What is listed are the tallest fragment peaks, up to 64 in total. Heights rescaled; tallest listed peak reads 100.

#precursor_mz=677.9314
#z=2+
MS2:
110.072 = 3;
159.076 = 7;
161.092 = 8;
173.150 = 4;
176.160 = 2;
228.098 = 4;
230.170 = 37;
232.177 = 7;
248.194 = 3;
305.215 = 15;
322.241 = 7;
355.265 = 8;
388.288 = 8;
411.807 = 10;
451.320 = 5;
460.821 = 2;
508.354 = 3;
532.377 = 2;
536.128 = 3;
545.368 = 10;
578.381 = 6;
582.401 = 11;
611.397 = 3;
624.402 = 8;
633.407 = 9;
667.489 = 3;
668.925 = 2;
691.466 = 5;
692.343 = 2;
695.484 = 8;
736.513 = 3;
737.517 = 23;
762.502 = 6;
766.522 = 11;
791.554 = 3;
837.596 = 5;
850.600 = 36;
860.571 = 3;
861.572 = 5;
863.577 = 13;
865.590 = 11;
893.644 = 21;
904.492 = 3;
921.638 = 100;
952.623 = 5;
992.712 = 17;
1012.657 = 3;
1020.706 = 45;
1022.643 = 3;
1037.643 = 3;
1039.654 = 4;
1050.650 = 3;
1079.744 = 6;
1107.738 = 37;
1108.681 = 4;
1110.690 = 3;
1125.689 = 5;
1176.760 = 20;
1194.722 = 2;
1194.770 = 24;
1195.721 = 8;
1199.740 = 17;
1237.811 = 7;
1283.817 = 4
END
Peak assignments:
* 159.08 = internal-SA
* 161.09 = y2
* 305.22 = whole tag
* 545.37 = b5-H2O^2
* 624.40 = b7-H2O^2
* 633.41 = b7^2
* 668.93 = precursor-H2O^2
* 737.52 = b1
* 850.60 = b2
* 893.64 = a3
* 921.64 = b3
* 992.71 = a4
* 1020.71 = b4
* 1079.74 = a5
* 1107.74 = b5
* 1176.76 = b6-H2O
* 1194.77 = b6
Assignment: [TMTpro]-K[TMTpro]LAVSSAA
Conf.: firm, 99%
PTMs: a TMTpro tag on the N-terminus and a TMTpro tag on K1
Elemental formula: C48[13C]14H109N11[15N]4O17
Precursor mass error: +0.4 ppm
Share of listed intensity explained: 58%
Bond coverage: 7 of 7
Source protein: Protein transport protein Sec23A (SEC23A, Q15436)
Location: 758-765
Precursor neutral mass: 1353.848 Da
Order not shown by the fragments: none

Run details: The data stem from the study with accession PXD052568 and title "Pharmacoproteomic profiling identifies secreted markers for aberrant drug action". The sample material stems from Homo sapiens. Experimental condition: strain: HepaRG. enzyme=trypsin.